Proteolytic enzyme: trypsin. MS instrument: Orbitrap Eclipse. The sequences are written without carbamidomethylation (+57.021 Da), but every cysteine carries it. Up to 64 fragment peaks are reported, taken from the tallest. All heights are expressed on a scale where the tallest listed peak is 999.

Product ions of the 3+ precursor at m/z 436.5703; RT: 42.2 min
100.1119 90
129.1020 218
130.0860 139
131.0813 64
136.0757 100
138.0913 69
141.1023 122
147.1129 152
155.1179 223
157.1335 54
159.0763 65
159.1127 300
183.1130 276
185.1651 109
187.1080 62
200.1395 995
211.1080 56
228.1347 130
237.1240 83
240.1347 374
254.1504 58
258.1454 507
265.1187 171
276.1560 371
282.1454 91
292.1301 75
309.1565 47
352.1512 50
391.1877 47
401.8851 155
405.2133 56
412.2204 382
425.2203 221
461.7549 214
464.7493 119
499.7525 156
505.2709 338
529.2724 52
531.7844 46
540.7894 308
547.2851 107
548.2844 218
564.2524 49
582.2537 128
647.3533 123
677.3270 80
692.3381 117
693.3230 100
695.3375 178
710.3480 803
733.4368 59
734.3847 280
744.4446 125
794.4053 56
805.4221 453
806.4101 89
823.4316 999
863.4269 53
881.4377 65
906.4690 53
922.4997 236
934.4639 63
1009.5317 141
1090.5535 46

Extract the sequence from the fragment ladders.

The precursor, m/z 436.5703 with charge state 3+, has neutral mass 1306.689 Da.

Reading from the C-terminal end, the y series starts at water plus a proton (19.018):
y1 147.1129: +128.0951 = K
y2 276.1560: +129.0431 = E
y3 391.1877: +115.0317 = D
y4 547.2851: +156.0974 = R
y5 710.3480: +163.0629 = Y
y6 823.4316: +113.0836 = L/I
y7 922.4997: +99.0681 = V
y8 1009.5317: +87.0320 = S
What remains between the final y ion and the whole peptide (MH+)? 298.16 = a gap (residues unknown)

Result: (298.16 Da)SVLYRDEK, incomplete where a mass is shown. Any L could be I.

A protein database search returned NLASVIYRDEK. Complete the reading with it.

NLA weighs 298.164, for the gap of 298.16.
The peptide's calculated mass is 1306.688 Da.

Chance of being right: 0.99
Fragment matches: y1-18 at 129.1020, y1-17 at 130.0860, AS-28 internal at 131.0813, immonium Y at 136.0757, y1 at 147.1129, AS internal at 159.0763, SV-28 internal at 159.1127, SV internal at 187.1080, a2 at 200.1395, b2-17 at 211.1080, b2 at 228.1347, y2-18 at 258.1454, y2 at 276.1560, b3-17 at 282.1454, y3 at 391.1877, y6(2+) at 412.2204, y7(2+) at 461.7549, y8(2+) at 505.2709, y4-18 at 529.2724, y9-18(2+) at 531.7844, y9(2+) at 540.7894, y4 at 547.2851, IYRD internal at 548.2844, y5-18 at 692.3381, y5-17 at 693.3230, y5 at 710.3480, y6-18 at 805.4221, y6-17 at 806.4101, y6 at 823.4316, y7 at 922.4997, y8 at 1009.5317